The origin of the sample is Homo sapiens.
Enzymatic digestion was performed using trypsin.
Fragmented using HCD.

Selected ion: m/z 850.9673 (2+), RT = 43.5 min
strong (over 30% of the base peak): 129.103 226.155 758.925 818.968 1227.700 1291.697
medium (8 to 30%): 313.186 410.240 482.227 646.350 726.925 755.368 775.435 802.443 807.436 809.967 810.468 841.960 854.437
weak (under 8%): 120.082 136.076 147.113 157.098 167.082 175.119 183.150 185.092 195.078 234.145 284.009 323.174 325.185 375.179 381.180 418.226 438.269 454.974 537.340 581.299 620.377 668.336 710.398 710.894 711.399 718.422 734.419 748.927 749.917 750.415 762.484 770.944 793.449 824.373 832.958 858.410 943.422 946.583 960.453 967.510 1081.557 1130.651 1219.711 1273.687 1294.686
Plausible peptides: {"PSPKPLNLVSSVTM(+15.99)SK": 0.99}
Monoisotopic mass: 1699.9179 Da
Precursor error: +1.3 ppm
From protein: Forkhead box protein P2 (FOXP2, O15409)
Residues: 418-433
Protein's organism: Homo sapiens
Precursor neutral mass: 1699.920 Da
Residues the ladder does not order: P5-L6
Identified fragments: 226.155 is int. PK, 1291.697 is y12, 758.925 is y14++, 818.968 is parent-CH4SO++, 129.103 is y1-H2O, 1227.700 is y12-CH4SO, 841.960 is parent-H2O++, 726.925 is y14-CH4SO++, 755.368 is y7, 410.240 is b4, 482.227 is y4, 646.350 is y12++, 313.186 is int. SPK, 854.437 is y8, 802.443 is y15++, 185.092 is b2, 167.082 is b2-H2O, 234.145 is y2, 1081.557 is y10, 381.180 is y3, 967.510 is y9, 946.583 is b9, 711.399 is y13++ M+2, 537.340 is int. PLNLV, 734.419 is b7, 1219.711 is b12, 710.894 is y13++ M+1, 1273.687 is y12-H2O, 438.269 is int. PLNL, 1130.651 is y11-CH4SO, 620.377 is b6, 750.415 is y14-NH3++, 668.336 is y6, 581.299 is y5, 749.917 is y14-H2O++, 147.113 is y1, 710.398 is y13++, 157.098 is a2, 325.185 is int. PLN